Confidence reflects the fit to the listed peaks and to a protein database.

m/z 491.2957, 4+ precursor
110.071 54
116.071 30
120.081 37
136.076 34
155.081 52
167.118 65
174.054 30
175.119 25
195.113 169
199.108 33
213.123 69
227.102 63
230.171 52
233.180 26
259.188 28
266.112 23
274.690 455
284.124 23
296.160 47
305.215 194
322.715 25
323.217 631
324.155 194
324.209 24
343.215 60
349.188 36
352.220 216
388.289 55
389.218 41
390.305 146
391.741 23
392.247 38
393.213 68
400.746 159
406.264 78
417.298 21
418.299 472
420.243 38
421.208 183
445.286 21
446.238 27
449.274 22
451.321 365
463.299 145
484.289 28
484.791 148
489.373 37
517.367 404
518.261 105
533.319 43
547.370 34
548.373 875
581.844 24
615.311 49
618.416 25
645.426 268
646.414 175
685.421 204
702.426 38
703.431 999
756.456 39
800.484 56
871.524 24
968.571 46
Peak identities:
y(1) 451.321
y(2) 548.373
y(2)++ 274.690
y(3) 645.426
y(3)++ 323.217
y(5) 871.524
y(6) 968.571
y(6)++ 484.791
y(7)++ 533.319
y(8)++ 581.844
b(1) 418.299
b(2) 517.367
b(3) 646.414
b(4) 703.431
b(5) 800.484
y(4)-H2O 756.456
b(4)-H2O 685.421
a(1) 390.305
a(2) 489.373
a(3) 618.416
int(GP) 155.081
int(PP-CO) 167.118
int(PP) 195.113
int(PE-CO) 199.108
int(PE) 227.102
int(EGP-H2O) 266.112
int(EGP) 284.124
int(PPE) 324.155
int(GPPP) 349.188
int(PPPP) 389.218
int(PPPE) 421.208
int(PPPPE) 518.261
int(PPPPPE) 615.311
intact tag 305.215
Putative peptide: (tmtpro)-LVEGPPPPPEPPK(tmtpro)
Certainty: 0.99
Other candidates: n/a
Mods: a TMTpro tag on the N-terminus and a TMTpro tag on K13; Calculated mass: 1961.1483 Da; Mass error: +2.7 ppm; Share of listed intensity explained: 81%; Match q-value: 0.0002; Organism: Homo sapiens; Residues whose order the peaks leave open: P9-E10

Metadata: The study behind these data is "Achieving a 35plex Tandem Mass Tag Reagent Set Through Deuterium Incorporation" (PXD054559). This sample is of Homo sapiens origin. Sample details: material: cells. Protease: trypsin. Fragmentation technique: HCD.